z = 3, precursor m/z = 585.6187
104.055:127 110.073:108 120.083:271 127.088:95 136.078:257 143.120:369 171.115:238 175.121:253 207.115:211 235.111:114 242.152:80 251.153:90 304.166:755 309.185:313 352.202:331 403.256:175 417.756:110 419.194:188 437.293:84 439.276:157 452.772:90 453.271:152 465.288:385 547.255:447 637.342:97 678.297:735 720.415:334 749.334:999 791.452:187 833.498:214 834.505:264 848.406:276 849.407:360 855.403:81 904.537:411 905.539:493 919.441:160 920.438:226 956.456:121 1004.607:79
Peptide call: AYNGVFFTADEHIDR
How sure: 0.90
Not ruled out: none close
PTMs: none | Molecular formula: C79H111N21O25 | Calculated monoisotopic mass: 1753.8060 Da | Precursor mass error: +16.1 ppm | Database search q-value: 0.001 | From protein: D-alanine aminotransferase (dat, A0AAW9K5R7) | Position in protein: 36-50 | Protein's organism: Carnobacterium maltaromaticum | Measured neutral mass: 1753.834 Da | Residues whose order the peaks leave open: A1-Y2, N3-F7, A9-D14
Peak identities: 175.121 y1; 855.403 y7; 956.456 y8; 235.111 b2; 419.194 y7-H2O^2; 207.115 a2; 110.073 imm. H; 120.083 imm. F; 136.078 imm. Y

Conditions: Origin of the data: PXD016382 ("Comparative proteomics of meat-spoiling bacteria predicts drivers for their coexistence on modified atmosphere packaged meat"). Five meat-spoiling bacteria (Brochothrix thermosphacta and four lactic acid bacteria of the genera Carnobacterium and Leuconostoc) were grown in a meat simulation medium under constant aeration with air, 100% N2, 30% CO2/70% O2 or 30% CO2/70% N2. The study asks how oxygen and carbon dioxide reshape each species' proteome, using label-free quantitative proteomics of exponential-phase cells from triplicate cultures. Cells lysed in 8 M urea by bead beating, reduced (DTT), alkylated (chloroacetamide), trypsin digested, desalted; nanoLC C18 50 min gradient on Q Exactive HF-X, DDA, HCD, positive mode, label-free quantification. Conditions of this sample: material: bacterial cells; medium: meat simulation medium; time: exponential growth phase. The digesting enzyme was trypsin. Tandem mass spectra were obtained on Q Exactive HF-X by means of HCD fragmentation.